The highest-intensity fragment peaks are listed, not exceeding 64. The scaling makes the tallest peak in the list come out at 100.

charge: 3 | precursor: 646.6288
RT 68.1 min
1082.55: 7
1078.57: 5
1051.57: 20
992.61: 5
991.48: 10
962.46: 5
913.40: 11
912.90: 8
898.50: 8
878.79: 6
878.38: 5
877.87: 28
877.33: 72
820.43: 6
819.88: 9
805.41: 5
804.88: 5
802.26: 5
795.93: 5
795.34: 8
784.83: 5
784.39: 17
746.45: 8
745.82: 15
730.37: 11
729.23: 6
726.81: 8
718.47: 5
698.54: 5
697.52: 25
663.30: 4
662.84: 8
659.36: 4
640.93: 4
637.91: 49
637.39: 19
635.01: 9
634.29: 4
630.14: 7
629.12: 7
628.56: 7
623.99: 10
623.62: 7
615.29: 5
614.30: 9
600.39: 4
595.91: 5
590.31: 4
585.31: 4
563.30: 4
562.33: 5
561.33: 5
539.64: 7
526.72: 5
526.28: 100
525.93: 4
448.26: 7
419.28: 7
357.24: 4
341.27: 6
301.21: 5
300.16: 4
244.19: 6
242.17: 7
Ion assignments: 300.16 b3, 614.30 b6, 634.29 y10^2, 637.91 b12^2, 662.84 y11^2, 726.81 y12^2, 802.26 b8, 819.88 y14^2, 877.33 y15^2, 898.50 y7-H2O, 913.40 y16^2
Top hit: LADADQGMGYDHNYVLR 99%
Molecular formula: C83H124N24O28S | Calculated monoisotopic mass: 1936.8738 Da | Share of listed intensity explained: 27% | Bond coverage: 8 of 16 | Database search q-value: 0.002 | Protein: Aldose 1-epimerase (AB1Y20_010076, A0AB34K8D9) | Protein positions: 266-282 | Organism: Prymnesium parvum | Neutral mass: 1936.865 Da

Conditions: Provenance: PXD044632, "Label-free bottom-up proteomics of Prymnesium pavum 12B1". Organism: Prymnesium parvum. The proteins had been digested by trypsin. Fragmentation by CID; spectra measured on Orbitrap Fusion. The fragment scans are low resolution (about ±0.5 m/z).